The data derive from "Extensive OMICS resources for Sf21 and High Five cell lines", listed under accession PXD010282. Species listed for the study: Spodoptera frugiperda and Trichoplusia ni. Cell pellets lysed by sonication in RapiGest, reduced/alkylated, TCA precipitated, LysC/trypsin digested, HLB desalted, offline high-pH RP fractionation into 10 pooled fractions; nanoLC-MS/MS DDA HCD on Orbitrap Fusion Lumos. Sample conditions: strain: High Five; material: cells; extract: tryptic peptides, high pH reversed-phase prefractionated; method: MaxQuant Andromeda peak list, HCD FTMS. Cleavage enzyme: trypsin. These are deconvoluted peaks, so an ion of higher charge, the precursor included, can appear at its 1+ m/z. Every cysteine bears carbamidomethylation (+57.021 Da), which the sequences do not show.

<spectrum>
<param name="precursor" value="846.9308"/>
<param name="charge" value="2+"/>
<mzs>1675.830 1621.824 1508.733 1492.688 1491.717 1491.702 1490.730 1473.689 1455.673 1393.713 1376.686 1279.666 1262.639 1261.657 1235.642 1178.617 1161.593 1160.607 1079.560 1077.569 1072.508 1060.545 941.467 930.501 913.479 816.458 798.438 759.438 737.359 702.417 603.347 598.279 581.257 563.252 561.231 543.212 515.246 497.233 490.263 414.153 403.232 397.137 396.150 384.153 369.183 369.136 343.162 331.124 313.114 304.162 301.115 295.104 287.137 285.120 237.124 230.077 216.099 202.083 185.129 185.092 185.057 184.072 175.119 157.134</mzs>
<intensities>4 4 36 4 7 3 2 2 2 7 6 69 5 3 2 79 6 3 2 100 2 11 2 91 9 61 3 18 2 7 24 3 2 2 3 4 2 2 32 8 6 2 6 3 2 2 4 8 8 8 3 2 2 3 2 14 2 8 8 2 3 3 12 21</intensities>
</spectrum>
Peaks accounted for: 175.119 (y1 +R); 304.162 (y2 +E); 403.232 (y3 +V); 490.263 (y4 +S); 603.347 (y5 +I); 702.417 (y6 +V); 759.438 (y7 +G); 816.458 (y8 +G); 930.501 (y9 +N); 1077.569 (y10 +F); 1178.617 (y11 +T); 1279.666 (y12 +T); 1393.713 (y13 +N); 1508.733 (y14 +N(deam)); 1621.824 (y15 +L); 185.129 (b2 +AL); 515.246 (b5 +N(deam)NT); 287.137 (y2-NH3); 913.479 (y9-NH3); 1060.545 (y10-NH3); 1160.607 (y11-H2O); 1161.593 (y11-NH3); 1261.657 (y12-H2O); 1262.639 (y12-NH3); 1376.686 (y13-NH3); 1490.730 (y14-H2O); 1491.702 (y14-NH3); 497.233 (b5-H2O); 598.279 (b6-H2O); 1072.508 (b11-H2O); 157.134 (a2); 202.083 (internal-N(deam)N-CO); 216.099 (internal-NT); 230.077 (internal-N(deam)N); 313.114 (internal-N(deam)NT-H2O); 331.124 (internal-N(deam)NT); 343.162 (internal-LN(deam)N)
Top candidate: ALN(deam)NTTFNGGVISVER
How sure: 95%
Calculated mass: 1691.8479 Da | Mass error: -0.5 ppm | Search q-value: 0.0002 | Source protein: RNA-binding protein 4.1-like isoform X1 (LOC113504925, A0A7E5WR67) | Residues: 57-72 | Observed mass: 1691.847 Da | Order not shown by the fragments: none